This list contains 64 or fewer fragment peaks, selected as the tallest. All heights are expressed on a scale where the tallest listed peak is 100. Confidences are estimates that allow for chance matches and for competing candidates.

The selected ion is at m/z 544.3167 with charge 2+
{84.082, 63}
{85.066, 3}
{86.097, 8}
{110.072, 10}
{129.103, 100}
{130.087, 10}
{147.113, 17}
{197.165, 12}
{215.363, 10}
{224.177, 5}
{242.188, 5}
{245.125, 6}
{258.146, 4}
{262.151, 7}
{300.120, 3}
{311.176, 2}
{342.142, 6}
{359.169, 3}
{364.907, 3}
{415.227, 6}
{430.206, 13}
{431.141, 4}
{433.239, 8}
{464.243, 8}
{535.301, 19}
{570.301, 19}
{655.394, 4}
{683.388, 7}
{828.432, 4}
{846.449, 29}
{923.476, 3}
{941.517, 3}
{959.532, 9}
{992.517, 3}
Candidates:
#1 KIYIHGTQK (99%)
Modifications: none | Intensity explained: 75% | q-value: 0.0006 | Organism: Plasmodium falciparum | Precursor neutral mass: 1086.619 Da
Matched peaks: [(147.113, "y1 +K"), (433.239, "y4 +GTQ"), (570.301, "y5 +H"), (683.388, "y6 +I"), (846.449, "y7 +Y"), (959.532, "y8 +I"), (242.188, "b2 +KI"), (655.394, "b5 +YIH"), (941.517, "b8 +GTQ"), (129.103, "y1-H2O"), (130.087, "y1-NH3"), (258.146, "y2-NH3"), (415.227, "y4-H2O"), (828.432, "y7-H2O"), (224.177, "b2-H2O"), (84.082, "K-NH3 immonium"), (86.097, "L/I immonium"), (110.072, "H immonium")]

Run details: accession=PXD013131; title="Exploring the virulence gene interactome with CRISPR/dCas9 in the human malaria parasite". This one is from Plasmodium falciparum 3D7. Conditions of this sample: strain: 3D7. Digestion was done with trypsin. Precursors were fragmented using HCD; instrument: Q Exactive HF-X.